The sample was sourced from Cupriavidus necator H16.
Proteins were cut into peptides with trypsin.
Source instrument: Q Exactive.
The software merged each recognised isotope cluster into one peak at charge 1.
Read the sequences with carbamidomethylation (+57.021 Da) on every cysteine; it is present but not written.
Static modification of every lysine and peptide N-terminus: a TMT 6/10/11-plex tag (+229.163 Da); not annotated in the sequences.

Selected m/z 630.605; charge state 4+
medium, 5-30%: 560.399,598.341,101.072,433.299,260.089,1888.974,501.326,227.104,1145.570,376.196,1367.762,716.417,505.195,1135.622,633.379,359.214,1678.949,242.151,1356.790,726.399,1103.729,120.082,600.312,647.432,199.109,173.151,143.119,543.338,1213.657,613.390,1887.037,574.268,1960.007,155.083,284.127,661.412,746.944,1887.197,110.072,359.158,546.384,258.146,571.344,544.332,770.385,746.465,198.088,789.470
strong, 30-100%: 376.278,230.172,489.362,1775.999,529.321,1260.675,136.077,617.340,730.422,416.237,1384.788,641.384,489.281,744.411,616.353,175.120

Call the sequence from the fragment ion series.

With a charge of 4+, the precursor at m/z 630.605 amounts to 2518.391 Da as a neutral molecule.

y series read C-terminus first; origin at water plus a proton (19.018):
y1 376.278: +357.260 = K(+229.16)
y2 489.362: +113.084 = L/I
y3 560.399: +71.037 = A
y(n) 746.465: +186.066 = a gap (could be W, or A + D, or E + G, in either order)
y(n) 1135.622: +389.157 = a gap (residues unknown)
y(n) 1678.949: +543.327 = a gap (could be K(+229.16) + W, in either order)
y(n) 1775.999: +97.050 = P
Taking the last y ion from MH+ leaves 743.40 = a gap (residues unknown)

From a start of one proton (1.007), the b ions read from the N-terminal end:
b1 359.214: +358.207 = E with the terminal +229.16
b2 416.237: +57.023 = G
b3 529.321: +113.084 = L/I
b4 616.353: +87.032 = S
b5 744.411: +128.058 = Q
b(n) 1384.788: +640.377 = a gap (residues unknown)
b(n) 1888.974: +504.186 = a gap (residues unknown)
b(n) 1960.007: +71.033 = A
Mass difference, last b ion to MH+ minus H2O: 541.38 = a gap (residues unknown)

From b 1888.974, y 746.465 and the neutral mass: 115.03 = D

From these steps alone: EGLSQP[gap 543.327][gap 389.157]DAALK. Leu and Ile weigh the same, so both are written L.

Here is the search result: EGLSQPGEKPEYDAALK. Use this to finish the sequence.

543.327 = GEK(tmt) (calculated 543.322)
389.157 = PEY (calculated 389.159)
The whole peptide comes to 2518.389 Da, against 2518.391 measured.

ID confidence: firm
What each peak is: 101.072 Imm-Q, 136.077 Imm-Y, 155.083 int(PG), 199.109 int(PE-CO), 227.104 int(PE), 230.172 intact tag, 258.146 int(GLS), 284.127 int(PGE), 359.214 b1, 376.278 y1, 416.237 b2, 489.362 y2, 501.326 a3, 505.195 int(PEYD), 529.321 b3, 544.332 int(GEK), 560.399 y3, 598.341 b4-H2O, 616.353 b4, 641.384 int(PGEK), 716.417 a5, 726.399 b5-H2O, 744.411 b5, 746.465 y5, 746.944 y9++, 1135.622 y8, 1356.790 a9, 1367.762 b9-NH3, 1384.788 b9, 1678.949 y11, 1775.999 y12, 1887.037 y13-NH3, 1888.974 b13, 1960.007 b14